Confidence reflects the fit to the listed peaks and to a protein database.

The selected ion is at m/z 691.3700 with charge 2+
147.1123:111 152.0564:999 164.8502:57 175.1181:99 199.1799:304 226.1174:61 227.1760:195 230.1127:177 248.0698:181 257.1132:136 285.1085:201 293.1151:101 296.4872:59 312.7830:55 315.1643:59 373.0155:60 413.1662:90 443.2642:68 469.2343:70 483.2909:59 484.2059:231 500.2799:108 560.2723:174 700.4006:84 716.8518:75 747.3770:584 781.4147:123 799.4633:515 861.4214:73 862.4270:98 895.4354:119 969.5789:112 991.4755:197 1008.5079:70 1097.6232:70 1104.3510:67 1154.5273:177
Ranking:
#1 [+26.0157]-EEQAVVSLGPQAK [probable]
Modified residues: an acetaldehyde adduct on the N-terminus
Calculated monoisotopic mass: 1380.7249 Da
Precursor mass error: +0.4 ppm
Explained intensity: 29%
Bonds covered: 8 of 12
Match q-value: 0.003
Source protein: Small ribosomal subunit protein uS11 (rps-14, P48150)
Location: 11-23
Protein's organism: Caenorhabditis elegans
Neutral mass: 1380.725 Da
Peak assignments: y8 = 799.4633, b4 = 484.2059, b2 = 285.1085, a2 = 257.1132, y10 = 969.5789, y1 = 147.1123, y5 = 500.2799, b3 = 413.1662, y7 = 700.4006, y11 = 1097.6232, y4 = 443.2642

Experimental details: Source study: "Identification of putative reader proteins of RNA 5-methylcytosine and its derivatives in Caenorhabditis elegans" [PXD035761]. The sample material stems from Caenorhabditis elegans. The sample: material: whole worm lysate, RNA bait pulldown; time: gravid adult; medium: NGM plates with E. coli HB101. The sample was digested using trypsin. For these measurements the instrument was Q Exactive. Charge deconvolution was applied to those fragments whose charge was readable.